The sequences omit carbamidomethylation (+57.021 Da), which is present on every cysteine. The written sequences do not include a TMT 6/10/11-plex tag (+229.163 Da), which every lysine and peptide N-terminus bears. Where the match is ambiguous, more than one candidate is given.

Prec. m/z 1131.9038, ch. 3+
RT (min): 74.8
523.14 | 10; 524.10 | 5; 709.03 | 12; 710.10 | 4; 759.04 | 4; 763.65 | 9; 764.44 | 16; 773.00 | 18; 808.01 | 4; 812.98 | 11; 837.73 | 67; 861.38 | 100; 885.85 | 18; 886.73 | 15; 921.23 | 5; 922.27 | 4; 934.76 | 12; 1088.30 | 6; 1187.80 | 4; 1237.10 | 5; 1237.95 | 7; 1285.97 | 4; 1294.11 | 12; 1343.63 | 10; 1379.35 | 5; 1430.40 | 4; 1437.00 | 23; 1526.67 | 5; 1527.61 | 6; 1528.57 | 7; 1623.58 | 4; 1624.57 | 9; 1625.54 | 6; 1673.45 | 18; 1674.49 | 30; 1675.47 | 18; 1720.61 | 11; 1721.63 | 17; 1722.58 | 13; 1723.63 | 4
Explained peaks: 523.14 is y4, 709.03 is y6 +AD, 808.01 is y7 +V, 921.23 is y8 +L, 1526.67 is y14, 1623.58 is y15 +P, 1720.61 is y16 +P, 861.38 is y16++, 773.00 is b16++, 1673.45 is b17 +E, 837.73 is b17++, 885.85 is b18++ +P, 934.76 is b19++ +P, 1088.30 is b22++ +PPL, 1187.80 is b24++ +QA, 1237.10 is b25++ +V, 1294.11 is b26++ +L, 1343.63 is b27++ +V, 763.65 is b16-H2O++ or y14++, 524.10 is y4 13C, 710.10 is y6 13C
What it could be:
  RGGGGSGGGGTQGAEEEPPPPLQAVLVADSFNR, strong
Calculated mass: 3392.6912 Da
Error: -0.5 ppm
Explained intensity: 62%
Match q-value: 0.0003
Source protein: Translation initiation factor eIF2B subunit epsilon (Eif2b5, Q8CHW4)
Protein positions: 18-50
Organism: Mus musculus
Measured neutral mass: 3392.690 Da
Residues the ladder does not order: R1-E16, P20-L22, Q23-A24, A28-D29, S30-R33

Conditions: The sample was prepared from Mus musculus. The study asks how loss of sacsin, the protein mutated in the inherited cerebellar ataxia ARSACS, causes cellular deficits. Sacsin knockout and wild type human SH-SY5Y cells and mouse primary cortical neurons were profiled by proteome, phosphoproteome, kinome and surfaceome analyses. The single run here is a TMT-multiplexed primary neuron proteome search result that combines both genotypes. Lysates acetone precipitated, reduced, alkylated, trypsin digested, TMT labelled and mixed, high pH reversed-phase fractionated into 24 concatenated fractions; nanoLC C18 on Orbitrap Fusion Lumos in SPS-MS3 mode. Enzymatic digestion was performed using trypsin. Frag. method: CID. The fragment scans are low resolution (about ±0.5 m/z).